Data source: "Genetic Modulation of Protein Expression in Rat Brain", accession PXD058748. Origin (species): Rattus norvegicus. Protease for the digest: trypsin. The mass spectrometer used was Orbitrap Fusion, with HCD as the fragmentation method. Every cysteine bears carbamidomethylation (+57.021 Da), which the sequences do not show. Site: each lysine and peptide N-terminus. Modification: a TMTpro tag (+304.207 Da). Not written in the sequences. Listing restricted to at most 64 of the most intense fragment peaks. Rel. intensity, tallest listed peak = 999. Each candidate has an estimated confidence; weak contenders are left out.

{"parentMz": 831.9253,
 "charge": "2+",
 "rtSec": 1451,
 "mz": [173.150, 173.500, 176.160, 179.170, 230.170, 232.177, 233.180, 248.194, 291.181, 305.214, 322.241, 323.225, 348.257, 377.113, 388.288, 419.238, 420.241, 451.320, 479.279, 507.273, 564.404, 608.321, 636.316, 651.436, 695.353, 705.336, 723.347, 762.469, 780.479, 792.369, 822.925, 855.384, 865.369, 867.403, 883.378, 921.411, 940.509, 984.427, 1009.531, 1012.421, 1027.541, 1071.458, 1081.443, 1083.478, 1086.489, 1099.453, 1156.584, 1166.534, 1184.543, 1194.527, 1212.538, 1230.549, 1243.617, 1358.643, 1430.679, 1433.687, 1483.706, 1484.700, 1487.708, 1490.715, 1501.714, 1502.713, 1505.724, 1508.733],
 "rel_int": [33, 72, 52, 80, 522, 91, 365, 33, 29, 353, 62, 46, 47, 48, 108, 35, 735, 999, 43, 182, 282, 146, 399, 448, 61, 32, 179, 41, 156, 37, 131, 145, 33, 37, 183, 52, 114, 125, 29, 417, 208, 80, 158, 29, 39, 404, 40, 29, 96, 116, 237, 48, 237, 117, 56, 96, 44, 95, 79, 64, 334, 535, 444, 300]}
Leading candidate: DSESCESLK (prob. 0.99)
Monoisotopic mass: 1661.8427 Da; Precursor mass error: -4.0 ppm; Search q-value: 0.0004; Protein: Phospholipid phosphatase-related protein type 4 (Plppr4, Q7TMB7); Taxon: Rattus norvegicus; Order not fixed by the main ion series: none
Matched peaks: whole tag at 305.214, internal ESC at 377.113, b1 at 420.241, y1 at 451.320, a2 at 479.279, b2 at 507.273, y2 at 564.404, a3 at 608.321, b3 at 636.316, y3 at 651.436, a4 at 695.353, b4-18 at 705.336, b4 at 723.347, y4-18 at 762.469, y4 at 780.479, precursor-18^2 at 822.925, a5 at 855.384, b5-18 at 865.369, b5 at 883.378, y5 at 940.509, a6 at 984.427, y6-18 at 1009.531, b6 at 1012.421, y6 at 1027.541, a7 at 1071.458, b7-18 at 1081.443, b7 at 1099.453, y7 at 1156.584, a8 at 1184.543, b8-18 at 1194.527, b8 at 1212.538, y8 at 1243.617